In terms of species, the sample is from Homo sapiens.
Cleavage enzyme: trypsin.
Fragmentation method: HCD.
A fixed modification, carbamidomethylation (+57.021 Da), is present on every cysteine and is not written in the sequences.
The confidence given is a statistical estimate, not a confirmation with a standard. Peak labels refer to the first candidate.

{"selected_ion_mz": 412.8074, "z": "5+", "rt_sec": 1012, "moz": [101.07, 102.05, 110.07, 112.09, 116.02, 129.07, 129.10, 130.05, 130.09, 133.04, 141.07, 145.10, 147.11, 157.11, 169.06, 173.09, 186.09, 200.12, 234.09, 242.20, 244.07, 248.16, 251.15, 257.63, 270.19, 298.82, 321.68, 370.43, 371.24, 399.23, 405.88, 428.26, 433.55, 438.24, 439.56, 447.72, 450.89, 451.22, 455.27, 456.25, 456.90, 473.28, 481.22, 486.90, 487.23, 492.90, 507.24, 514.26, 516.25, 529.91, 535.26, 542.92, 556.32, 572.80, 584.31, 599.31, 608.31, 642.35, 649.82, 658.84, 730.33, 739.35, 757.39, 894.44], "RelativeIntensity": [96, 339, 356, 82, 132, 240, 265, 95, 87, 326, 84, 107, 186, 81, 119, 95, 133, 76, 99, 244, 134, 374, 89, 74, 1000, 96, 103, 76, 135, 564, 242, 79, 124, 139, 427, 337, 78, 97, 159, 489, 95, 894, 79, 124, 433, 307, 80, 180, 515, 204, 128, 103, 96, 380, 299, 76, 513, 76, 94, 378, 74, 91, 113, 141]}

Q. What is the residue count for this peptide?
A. 17 residues in total.

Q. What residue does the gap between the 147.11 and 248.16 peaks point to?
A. Peak-to-peak difference 101.05; matches threonine (T), residue mass 101.05.

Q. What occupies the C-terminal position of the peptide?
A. K = lysine.

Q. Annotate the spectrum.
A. 147.11 is y1 +K, 248.16 is y2 +T, 514.26 is y4 +HE, 257.63 is y4^2, 642.35 is y5 +K, 321.68 is y5^2, 894.44 is y7 +HD, 447.72 is y7^2, 298.82 is y7^3, 516.25 is y8^2 +H, 572.80 is y9^2 +L, 608.31 is y10^2 +A, 405.88 is y10^3, 658.84 is y11^2 +T, 439.56 is y11^3, 492.90 is y12^3 +C, 270.19 is b2 +RL, 399.23 is b3 +E, 200.12 is b3^2, 456.25 is b4 +G, 584.31 is b5 +Q, 129.10 is y1-H2O, 130.09 is y1-NH3, 507.24 is y8-H2O^2, 599.31 is y10-H2O^2, 730.33 is y12-NH3^2, 438.24 is b4-H2O, 242.20 is a2, 371.24 is a3, 428.26 is a4, 556.32 is a5, 145.10 is TA-CO internal, 173.09 is TA internal, 186.09 is GQ internal, 251.15 is LH internal, 101.07 is Imm-Q, 102.05 is Imm-E, 110.07 is Imm-H, 112.09 is Imm-R-NH3, 133.04 is Imm-C(cam)

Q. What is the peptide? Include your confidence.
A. RLEGQCTALHHDKHETK - 99%

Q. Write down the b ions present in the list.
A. b2, b3, b4 and b5.

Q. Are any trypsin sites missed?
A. n = 2; after R1 and K13.